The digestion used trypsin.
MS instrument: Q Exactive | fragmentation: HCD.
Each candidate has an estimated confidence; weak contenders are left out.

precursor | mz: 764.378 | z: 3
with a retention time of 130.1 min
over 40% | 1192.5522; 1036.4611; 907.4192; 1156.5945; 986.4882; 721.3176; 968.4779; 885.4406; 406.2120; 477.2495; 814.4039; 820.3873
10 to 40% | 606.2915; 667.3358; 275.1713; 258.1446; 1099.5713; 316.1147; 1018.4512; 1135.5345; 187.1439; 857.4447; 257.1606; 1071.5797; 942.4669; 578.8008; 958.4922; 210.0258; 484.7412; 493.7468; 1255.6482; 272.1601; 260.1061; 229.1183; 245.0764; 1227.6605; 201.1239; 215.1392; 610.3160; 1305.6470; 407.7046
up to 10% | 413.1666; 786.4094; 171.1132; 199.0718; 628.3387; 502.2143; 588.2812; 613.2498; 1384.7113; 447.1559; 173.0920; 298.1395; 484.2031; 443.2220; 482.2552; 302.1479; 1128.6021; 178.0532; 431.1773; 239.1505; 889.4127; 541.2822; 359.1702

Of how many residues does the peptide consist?
Length: 22 residues.

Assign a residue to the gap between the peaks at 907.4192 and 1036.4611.
Gap of 129.0419 observed, consistent with residue mass 129.0426 for glutamate (E).

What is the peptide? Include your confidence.
RPPMGAGFATLGVESVDEAMQK
Confidence: 0.99

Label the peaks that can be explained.
1192.5522: y11
1036.4611: y9
907.4192: y8
1156.5945: b12
986.4882: b10
721.3176: y6
968.4779: b10-H2O
885.4406: b9
406.2120: y3
477.2495: y4
814.4039: b8
820.3873: y7
606.2915: y5
667.3358: b7
275.1713: y2
258.1446: y2-NH3
1099.5713: b11
316.1147: int(DEA)
1018.4512: y9-H2O
1135.5345: y10
187.1439: int(TL-CO)
857.4447: a9
257.1606: y2-H2O
1071.5797: a11
578.8008: b12++
958.4922: a10
484.7412: b10-H2O++
493.7468: b10++
272.1601: int(TLG)
260.1061: int(MQ)
229.1183: int(VE)
245.0764: int(DE)
201.1239: int(VE-CO)
215.1392: int(TL)
610.3160: b6
1305.6470: y12
407.7046: b8++
786.4094: a8
171.1132: int(LG)
628.3387: b13++
588.2812: y5-H2O
1384.7113: b14
447.1559: int(DEAM)
173.0920: int(AT)
443.2220: b9++
482.2552: b4
1128.6021: a12
431.1773: int(ESVD)
889.4127: y8-H2O
541.2822: b11-H2O++

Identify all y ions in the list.
y2, y3, y4, y5, y6, y7, y8, y9, y10, y11 and y12.